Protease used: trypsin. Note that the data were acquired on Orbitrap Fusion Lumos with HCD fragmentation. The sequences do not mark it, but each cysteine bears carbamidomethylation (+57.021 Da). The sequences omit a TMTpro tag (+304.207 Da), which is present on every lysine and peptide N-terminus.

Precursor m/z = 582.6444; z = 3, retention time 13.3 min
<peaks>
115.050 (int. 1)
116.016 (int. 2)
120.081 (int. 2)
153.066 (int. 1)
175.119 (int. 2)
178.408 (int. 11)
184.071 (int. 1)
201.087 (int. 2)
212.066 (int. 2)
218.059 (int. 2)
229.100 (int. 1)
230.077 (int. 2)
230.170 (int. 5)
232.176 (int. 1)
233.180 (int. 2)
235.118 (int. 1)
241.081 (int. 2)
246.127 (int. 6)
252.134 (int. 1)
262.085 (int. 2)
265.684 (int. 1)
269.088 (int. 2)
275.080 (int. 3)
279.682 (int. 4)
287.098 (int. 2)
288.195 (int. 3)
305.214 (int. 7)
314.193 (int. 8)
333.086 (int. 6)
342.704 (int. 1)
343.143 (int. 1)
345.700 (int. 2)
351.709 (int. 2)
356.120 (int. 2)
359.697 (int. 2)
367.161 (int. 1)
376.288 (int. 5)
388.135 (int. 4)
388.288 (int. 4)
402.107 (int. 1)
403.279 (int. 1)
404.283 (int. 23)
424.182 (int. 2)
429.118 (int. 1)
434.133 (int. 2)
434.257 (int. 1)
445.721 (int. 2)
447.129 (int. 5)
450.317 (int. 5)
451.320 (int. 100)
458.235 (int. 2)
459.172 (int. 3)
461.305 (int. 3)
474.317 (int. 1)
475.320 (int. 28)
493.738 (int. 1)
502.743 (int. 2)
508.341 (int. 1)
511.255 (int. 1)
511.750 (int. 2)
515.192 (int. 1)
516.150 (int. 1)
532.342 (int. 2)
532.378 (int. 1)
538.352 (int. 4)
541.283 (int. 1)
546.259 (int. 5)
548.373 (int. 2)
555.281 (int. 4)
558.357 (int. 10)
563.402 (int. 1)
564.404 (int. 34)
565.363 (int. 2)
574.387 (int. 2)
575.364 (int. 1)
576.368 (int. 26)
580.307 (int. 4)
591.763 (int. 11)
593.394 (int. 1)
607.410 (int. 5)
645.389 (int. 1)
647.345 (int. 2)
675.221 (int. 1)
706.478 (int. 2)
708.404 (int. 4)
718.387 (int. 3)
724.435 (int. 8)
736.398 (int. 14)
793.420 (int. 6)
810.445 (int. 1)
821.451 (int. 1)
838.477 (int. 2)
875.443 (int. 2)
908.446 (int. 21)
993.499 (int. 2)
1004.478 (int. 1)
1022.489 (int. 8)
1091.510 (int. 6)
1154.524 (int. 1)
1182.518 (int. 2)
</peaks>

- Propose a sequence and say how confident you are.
  VATCGDNCIK
Confidence: firm, 99%
Other candidates: none found

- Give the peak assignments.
  451.320 y1 +K, 564.404 y2 +I, 724.435 y3 +C, 838.477 y4 +N, 404.283 b1 +V, 475.320 b2 +A, 576.368 b3 +T, 736.398 b4 +C, 793.420 b5 +G, 908.446 b6 +D, 1022.489 b7 +N, 1182.518 b8 +C, 821.451 y4-NH3, 993.499 y6-NH3, 558.357 b3-H2O, 718.387 b4-H2O, 1004.478 b7-H2O, 376.288 a1, 548.373 a3, 708.404 a4, 1154.524 a8, 218.059 internal CG, 230.077 internal DN, 262.085 internal TC, 275.080 internal NC, 287.098 internal GDN, 333.086 internal CGD, 434.133 internal TCGD, 447.129 internal CGDN, 305.214 intact tag

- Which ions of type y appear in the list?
  y1, y2, y3 and y4.

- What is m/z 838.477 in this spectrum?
  m/z 838.477 is y4: the last 4 residues (NCIK), charge 1+.